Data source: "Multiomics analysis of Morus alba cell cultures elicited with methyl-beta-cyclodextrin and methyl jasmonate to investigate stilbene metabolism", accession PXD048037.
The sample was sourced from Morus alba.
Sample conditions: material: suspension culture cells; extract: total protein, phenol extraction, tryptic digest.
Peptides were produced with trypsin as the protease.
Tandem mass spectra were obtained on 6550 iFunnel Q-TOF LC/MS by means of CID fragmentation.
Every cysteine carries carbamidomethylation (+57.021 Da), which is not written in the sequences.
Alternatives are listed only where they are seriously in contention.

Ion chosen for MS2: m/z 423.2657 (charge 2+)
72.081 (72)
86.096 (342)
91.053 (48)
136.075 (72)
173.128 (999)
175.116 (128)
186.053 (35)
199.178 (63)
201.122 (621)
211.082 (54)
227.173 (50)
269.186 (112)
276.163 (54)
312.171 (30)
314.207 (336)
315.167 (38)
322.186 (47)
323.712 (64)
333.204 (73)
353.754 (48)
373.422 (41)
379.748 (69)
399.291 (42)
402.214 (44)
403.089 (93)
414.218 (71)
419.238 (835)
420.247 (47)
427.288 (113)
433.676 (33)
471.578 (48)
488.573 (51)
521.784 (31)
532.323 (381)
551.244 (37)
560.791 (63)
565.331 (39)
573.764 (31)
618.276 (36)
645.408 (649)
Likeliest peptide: SLLIPFR, probability 98%
Elemental formula: C41H68N10O9
Theoretical neutral mass: 844.5171 Da
Error: -0.3 ppm
Explained intensity: 77%
Order taken from the database: none
Fragment assignments: 175.116: y1, 322.186: y2, 419.238: y3, 532.323: y4, 645.408: y5, 379.748: y6++, 201.122: b2, 314.207: b3, 427.288: b4, 402.214: y3-NH3, 173.128: a2, 199.178: int. LL-CO, 227.173: int. LL, 86.096: imm. L/I